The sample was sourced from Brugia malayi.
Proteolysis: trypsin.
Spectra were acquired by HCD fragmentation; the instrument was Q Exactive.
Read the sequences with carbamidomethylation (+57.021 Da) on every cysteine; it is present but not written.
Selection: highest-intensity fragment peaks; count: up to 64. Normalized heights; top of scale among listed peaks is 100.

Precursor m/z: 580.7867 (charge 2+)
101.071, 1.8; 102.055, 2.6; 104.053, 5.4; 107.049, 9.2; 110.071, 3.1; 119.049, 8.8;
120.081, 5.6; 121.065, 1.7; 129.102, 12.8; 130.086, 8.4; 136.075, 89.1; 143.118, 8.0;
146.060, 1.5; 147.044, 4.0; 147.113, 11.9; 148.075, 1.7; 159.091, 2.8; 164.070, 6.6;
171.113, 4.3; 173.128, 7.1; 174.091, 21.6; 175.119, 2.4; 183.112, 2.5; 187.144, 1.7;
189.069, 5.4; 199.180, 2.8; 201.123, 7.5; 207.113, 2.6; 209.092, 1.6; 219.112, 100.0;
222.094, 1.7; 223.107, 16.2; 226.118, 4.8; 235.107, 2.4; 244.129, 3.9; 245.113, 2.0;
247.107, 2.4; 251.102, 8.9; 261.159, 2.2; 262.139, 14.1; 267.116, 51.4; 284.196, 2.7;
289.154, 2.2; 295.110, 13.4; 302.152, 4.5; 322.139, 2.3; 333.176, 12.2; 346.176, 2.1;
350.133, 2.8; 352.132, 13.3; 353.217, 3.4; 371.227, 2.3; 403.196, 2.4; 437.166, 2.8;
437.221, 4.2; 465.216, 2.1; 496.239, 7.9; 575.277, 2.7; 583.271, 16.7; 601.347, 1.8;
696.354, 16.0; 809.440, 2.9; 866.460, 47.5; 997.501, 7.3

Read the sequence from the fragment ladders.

Precursor m/z = 580.7867, charge = 2+, neutral mass = 1159.559 Da.

y ions in order from the C-terminus, measured from water plus a proton (19.018):
y1 147.113: +128.095 = K
y2 262.139: +115.026 = D
y3 333.176: +71.037 = A
y4 496.239: +163.063 = Y
y5 583.271: +87.032 = S
y6 696.354: +113.083 = L/I
y7 809.440: +113.086 = L/I
y8 866.460: +57.020 = G
y9 997.501: +131.041 = M
The whole peptide (MH+) lies 163.07 above the last y ion, matching Y

Series: b; read from: N-terminus; start: a proton (1.007):
b2 295.110: +294.103 = perhaps F + M(+15.99), or M + Y (order unknown)
b3 352.132: +57.022 = G
b4 465.216: +113.084 = L/I

It matches YMGLISYADK, which is 1159.558 Da by calculation. These steps cannot tell L from I.

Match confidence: high
Ions assigned:
147.113 → y1
262.139 → y2
333.176 → y3
496.239 → y4
583.271 → y5
696.354 → y6
809.440 → y7
866.460 → y8
997.501 → y9
295.110 → b2
352.132 → b3
465.216 → b4
129.102 → y1-H2O
130.086 → y1-NH3
244.129 → y2-H2O
245.113 → y2-NH3
267.116 → a2
437.221 → a4
143.118 → int(GL-CO)
171.113 → int(GL)
173.128 → int(IS-CO)
183.112 → int(IS-H2O)
189.069 → int(MG)
201.123 → int(IS)
207.113 → int(YA-CO)
223.107 → int(SY-CO)
235.107 → int(YA)
251.102 → int(SY)
284.196 → int(GLI)
302.152 → int(MGL)
322.139 → int(SYA)
350.133 → int(YAD)
371.227 → int(GLIS)
437.166 → int(SYAD)
104.053 → M immonium
136.075 → Y immonium